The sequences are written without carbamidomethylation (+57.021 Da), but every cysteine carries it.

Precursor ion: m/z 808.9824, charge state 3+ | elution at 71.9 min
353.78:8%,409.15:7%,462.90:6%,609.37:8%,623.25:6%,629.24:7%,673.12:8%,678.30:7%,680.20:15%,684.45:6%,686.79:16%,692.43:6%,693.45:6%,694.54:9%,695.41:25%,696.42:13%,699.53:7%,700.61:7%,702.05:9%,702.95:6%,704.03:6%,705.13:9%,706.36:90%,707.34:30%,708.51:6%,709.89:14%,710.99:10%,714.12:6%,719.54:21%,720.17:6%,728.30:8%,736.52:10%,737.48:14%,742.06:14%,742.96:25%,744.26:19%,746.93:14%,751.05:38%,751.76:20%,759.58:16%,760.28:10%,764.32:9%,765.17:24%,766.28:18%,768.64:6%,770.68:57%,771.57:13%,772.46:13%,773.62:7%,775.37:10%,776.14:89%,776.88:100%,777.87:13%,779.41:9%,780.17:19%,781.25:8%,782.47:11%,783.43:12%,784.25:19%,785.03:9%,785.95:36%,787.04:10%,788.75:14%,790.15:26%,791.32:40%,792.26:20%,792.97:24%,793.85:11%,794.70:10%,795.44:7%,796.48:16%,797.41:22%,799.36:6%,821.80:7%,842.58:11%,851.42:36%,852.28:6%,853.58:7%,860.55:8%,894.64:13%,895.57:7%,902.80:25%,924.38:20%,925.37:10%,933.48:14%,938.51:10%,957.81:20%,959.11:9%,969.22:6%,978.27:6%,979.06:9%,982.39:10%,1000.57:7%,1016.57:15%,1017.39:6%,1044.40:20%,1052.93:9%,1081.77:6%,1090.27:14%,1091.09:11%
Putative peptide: LM(+15.99)DDNDS(+79.97)ENNQESMPSLSFR [fair]; else LMDDNDS(+79.97)ENNQESM(+15.99)PSLSFR [speculative]
The fragments leave the site open.
Species: Mus musculus
Peaks accounted for (first sequence):
- y6++, 353.78
- y3, 409.15
- y5, 609.37
- b11++, 686.79
- y6, 706.36
- y6 M+1, 707.34
- b6, 720.17
- b12++, 751.05
- precursor-H3PO4+++, 776.14
- b13-H2O++, 785.95
- b14-H2O++, 851.42
- y14++, 853.58
- y8, 924.38
- y8 M+1, 925.37

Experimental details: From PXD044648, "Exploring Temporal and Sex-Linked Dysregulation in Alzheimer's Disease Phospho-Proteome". Sampled organism(s): Mus musculus. Global hippocampal phosphoproteome profiling of the 5XFAD familial Alzheimer's disease mouse model versus wild-type mice across three ages (three, six and nine months) with equal numbers of males and females. These runs belong to the nine-month time point. Hippocampus lysed in 2% SDS with protease/phosphatase inhibitors, FASP digestion with LysC/trypsin, C18 desalting, TiO2 phosphopeptide enrichment; 300 ng injected, randomized; NanoAcquity UPLC with Orbitrap Elite LC-MS/MS. Sample conditions: material: hippocampus; time: 9 months of age; extract: TiO2-enriched phosphopeptides. The digestion used trypsin. Acquired on LTQ Orbitrap Elite with CID. The fragment scans are low resolution (about ±0.5 m/z).